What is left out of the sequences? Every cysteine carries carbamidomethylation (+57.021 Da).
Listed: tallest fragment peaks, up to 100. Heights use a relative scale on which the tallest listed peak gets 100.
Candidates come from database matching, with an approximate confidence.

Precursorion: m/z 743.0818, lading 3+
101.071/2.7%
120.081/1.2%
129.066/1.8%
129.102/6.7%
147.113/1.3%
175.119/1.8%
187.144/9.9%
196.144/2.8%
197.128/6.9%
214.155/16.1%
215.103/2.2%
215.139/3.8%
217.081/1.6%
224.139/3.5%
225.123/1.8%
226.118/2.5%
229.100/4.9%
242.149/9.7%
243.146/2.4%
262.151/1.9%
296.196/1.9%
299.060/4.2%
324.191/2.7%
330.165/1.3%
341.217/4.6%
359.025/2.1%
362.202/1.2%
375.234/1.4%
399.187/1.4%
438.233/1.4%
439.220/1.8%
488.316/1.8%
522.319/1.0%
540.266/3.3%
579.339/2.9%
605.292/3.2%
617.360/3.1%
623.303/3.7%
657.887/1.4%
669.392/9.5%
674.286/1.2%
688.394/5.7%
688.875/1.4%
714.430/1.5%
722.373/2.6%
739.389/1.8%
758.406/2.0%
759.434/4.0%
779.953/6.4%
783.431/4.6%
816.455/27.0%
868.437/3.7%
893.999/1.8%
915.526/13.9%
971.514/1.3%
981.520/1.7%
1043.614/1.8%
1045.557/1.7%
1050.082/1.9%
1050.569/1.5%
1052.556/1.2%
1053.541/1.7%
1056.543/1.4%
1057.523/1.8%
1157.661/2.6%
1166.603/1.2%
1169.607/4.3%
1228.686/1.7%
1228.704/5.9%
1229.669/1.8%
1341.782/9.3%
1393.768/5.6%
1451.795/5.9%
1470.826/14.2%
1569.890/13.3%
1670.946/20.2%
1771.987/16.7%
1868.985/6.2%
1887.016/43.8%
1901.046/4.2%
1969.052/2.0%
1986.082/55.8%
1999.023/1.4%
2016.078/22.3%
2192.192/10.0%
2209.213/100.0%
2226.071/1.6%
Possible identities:
#1 QLVDTTVELANKVGAAEIISR (prob. 99%)
Precursor mass error: +0.7 ppm
Backbone bonds with an ion: 20 of 20
Protein match: Splicing factor 3B subunit 1 (SF3B1, O75533)
Protein's organism: Homo sapiens
Neutral mass: 2226.224 Da
Fragment assignments:
  101.071 a1
  129.066 GA internal
  175.119 y1
  214.155 a2
  215.103 VD internal
  217.081 DT internal
  224.139 b2-H2O
  225.123 b2-NH3
  242.149 b2
  243.146 NK internal
  262.151 y2
  324.191 b3-NH3
  330.165 TVE internal
  341.217 b3
  375.234 y3
  438.233 b4-H2O
  439.220 b4-NH3
  488.316 y4
  522.319 y10++
  540.266 b5-NH3
  579.339 y11++
  617.360 y5
  688.394 y6
  739.389 b7-H2O
  759.434 y7
  816.455 y8
  868.437 b8-H2O
  915.526 y9
  981.520 b9-H2O
  1043.614 y10
  1050.082 y20++
  1052.556 b10-H2O
  1053.541 b10-NH3
  1157.661 y11
  1166.603 b11-H2O
  1228.704 y12
  1341.782 y13
  1393.768 b13-H2O
  1470.826 y14
  1569.890 y15
  1670.946 y16
  1771.987 y17
  1868.985 y18-H2O
  1887.016 y18
  1969.052 y19-NH3
  1986.082 y19

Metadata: This sample is of Homo sapiens origin. DSP-crosslinked HCT116 lysates; antibody pull-down on protein G magnetic beads, on-column trypsin digestion, C18 StageTips; 50 cm PepMap column, 140 min gradient, Q Exactive Plus, data-dependent top-10 HCD; MaxQuant/Andromeda peak lists. The sample: strain: HCT116; material: cells; treatment: DSP crosslinking; extract: immunoprecipitation, on-bead tryptic digest. The protein sample was treated with trypsin for digestion. Instrument used: Q Exactive Plus. The peak lists were processed by MaxQuant, which moves fragments of known charge to their 1+ m/z.